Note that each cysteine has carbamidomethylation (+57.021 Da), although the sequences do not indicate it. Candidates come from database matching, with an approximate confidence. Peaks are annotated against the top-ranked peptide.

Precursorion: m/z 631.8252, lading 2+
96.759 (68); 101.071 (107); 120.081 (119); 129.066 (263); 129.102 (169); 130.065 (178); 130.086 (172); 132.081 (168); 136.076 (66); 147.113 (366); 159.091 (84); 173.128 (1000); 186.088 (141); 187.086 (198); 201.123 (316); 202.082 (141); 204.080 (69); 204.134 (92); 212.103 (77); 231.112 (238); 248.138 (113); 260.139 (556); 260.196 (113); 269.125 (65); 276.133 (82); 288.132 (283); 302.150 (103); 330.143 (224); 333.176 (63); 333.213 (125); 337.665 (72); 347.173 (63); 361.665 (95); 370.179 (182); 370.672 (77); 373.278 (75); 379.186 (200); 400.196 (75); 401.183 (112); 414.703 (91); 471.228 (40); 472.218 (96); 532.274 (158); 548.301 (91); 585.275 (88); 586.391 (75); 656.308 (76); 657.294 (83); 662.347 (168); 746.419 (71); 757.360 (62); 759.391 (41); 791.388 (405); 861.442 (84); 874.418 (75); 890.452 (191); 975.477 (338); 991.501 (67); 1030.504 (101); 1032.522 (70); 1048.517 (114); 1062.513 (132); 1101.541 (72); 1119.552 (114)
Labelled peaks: y1 147.113, y2 260.196, y3 373.278, y6 586.391, y7 746.419, y8 861.442, y9 975.477, y10 1062.513, b2 201.123, y1-H2O 129.102, y1-NH3 130.086, a2 173.128
Assignment: SISNDCGGVIIK (confidence 0.99)
Chemical formula: C52H91N15O19S | Precursor error: +1.7 ppm | Share of listed intensity explained: 30% | Bonds covered: 8 of 11 | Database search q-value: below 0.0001 | Source protein: K Homology domain-containing protein (TRIADDRAFT_26766, B3S083) | Position in protein: 653-664 | Measured neutral mass: 1261.636 Da
Another precursor seems to contribute: TWTDNIAQEGK (2+, m/z 631.80): y2 204.134, b2 288.132, y3 333.176, y5 532.274, y7 759.391, y8 874.418

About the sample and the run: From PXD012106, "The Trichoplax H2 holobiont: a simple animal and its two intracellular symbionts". The sample derives from Trichoplax sp. H2. The sample: material: whole animals. Proteins were cut into peptides with trypsin. Tandem mass spectra were obtained on Q Exactive by means of HCD fragmentation.